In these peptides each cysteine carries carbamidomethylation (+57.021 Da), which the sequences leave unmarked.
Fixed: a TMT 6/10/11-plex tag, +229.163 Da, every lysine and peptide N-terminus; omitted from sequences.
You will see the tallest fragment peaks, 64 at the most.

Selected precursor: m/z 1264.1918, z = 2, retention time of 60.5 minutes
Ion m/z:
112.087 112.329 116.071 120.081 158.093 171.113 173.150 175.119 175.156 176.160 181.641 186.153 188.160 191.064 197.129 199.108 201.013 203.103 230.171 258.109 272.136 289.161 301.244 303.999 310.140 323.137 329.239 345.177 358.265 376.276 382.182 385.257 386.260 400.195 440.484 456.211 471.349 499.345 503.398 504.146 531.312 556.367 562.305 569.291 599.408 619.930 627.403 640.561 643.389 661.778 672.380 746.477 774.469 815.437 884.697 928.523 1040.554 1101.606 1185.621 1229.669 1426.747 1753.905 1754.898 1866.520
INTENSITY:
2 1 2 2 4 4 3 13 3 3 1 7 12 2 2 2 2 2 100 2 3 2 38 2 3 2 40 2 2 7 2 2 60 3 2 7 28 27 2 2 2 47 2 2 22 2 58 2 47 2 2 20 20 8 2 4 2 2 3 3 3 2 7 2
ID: VGIGAFPTEQINE[Methyl]IGDLLQNR (fairly high)
Modified residues: methylation on E13; Formula: C109[13C]4H184N29[15N]O35; Calculated mass: 2526.3645 Da; From protein: Adenylosuccinate synthetase isozyme 1 (Adss1, P28650); Protein positions: 305-325
Peak annotations:
m/z 175.119: y1
m/z 289.161: y2
m/z 643.389: y5
m/z 815.437: y7
m/z 928.523: y8
m/z 1185.621: y10
m/z 1753.905: y15
m/z 329.239: b1
m/z 386.260: b2
m/z 499.345: b3
m/z 556.367: b4
m/z 627.403: b5
m/z 774.469: b6
m/z 1101.606: b9
m/z 1229.669: b10
m/z 158.093: y1-NH3
m/z 272.136: y2-NH3
m/z 400.195: y3-NH3
m/z 301.244: a1
m/z 358.265: a2
m/z 471.349: a3
m/z 599.408: a5
m/z 746.477: a6
m/z 171.113: internal-GI
m/z 199.108: internal-PT
m/z 258.109: internal-EQ
m/z 456.211: internal-PTEQ
m/z 569.291: internal-PTEQI
m/z 112.087: imm. R-NH3
m/z 120.081: imm. F
m/z 230.171: whole tag

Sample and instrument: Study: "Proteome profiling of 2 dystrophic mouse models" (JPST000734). The sample material stems from Mus musculus. Experimental condition: strain: C57BL/6 background; material: tibialis anterior muscle; health: mixed: healthy and Duchenne muscular dystrophy models; time: 80 weeks of age; multiplexed genotypes: wild type, mdx, mdx52 (3 mice each); fraction: IEF fraction 37. Protease for the digest: trypsin. Acquisition: HCD on Q Exactive.